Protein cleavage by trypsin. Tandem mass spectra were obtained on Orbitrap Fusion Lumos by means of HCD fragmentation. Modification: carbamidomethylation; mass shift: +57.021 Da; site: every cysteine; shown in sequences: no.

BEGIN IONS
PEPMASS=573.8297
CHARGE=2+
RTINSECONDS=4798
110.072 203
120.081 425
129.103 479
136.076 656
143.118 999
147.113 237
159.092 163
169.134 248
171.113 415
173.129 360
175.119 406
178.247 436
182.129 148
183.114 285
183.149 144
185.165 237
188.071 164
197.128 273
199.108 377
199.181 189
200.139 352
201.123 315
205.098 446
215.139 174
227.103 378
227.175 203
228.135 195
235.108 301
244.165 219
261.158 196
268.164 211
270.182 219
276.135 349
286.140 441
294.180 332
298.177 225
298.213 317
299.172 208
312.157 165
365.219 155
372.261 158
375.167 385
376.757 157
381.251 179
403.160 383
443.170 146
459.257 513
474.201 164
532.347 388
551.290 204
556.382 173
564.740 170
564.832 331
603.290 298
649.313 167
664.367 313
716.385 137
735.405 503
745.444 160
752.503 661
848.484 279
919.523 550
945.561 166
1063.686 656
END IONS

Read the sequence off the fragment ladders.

The neutral mass of the precursor (m/z 573.8297, 2+) is 1145.645 Da.

y fragments, read from the C-terminus, starting with one water and one proton (19.018):
y1 147.113: +128.095 = K
y2 294.180: +147.067 = F
y3 365.219: +71.039 = A
y 551.290: +186.071 = perhaps W, or A + D, or E + G (order unknown)
y 664.367: +113.077 = L/I
y 735.405: +71.038 = A
y 848.484: +113.079 = L/I
y 919.523: +71.039 = A
Last y ion to MH+: 227.13 = perhaps A + R, or L/I + N, or Q + V (order unknown)

b series, reading in from the N-terminus, initial value a proton (1.007):
b2 228.135: +227.128 = perhaps A + R, or L/I + N, or Q + V (order unknown)
b3 299.172: +71.037 = A

Result: <gap 227.128>ALAL<gap 186.071>AFK, incomplete where a mass is shown. Mass does not tell L from I, so L stands for either.

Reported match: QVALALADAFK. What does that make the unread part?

The gap of 227.128 is QV, calculated 227.127.
The gap of 186.071 is AD, calculated 186.064.
Total: 1145.644 Da calculated, 1145.645 Da from the precursor.

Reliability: 0.99
Marked peaks:
147.113: y1
294.180: y2
365.219: y3
551.290: y5
664.367: y6
735.405: y7
848.484: y8
919.523: y9
228.135: b2
299.172: b3
129.103: y1-H2O
200.139: a2
298.213: int. LAL
120.081: immonium F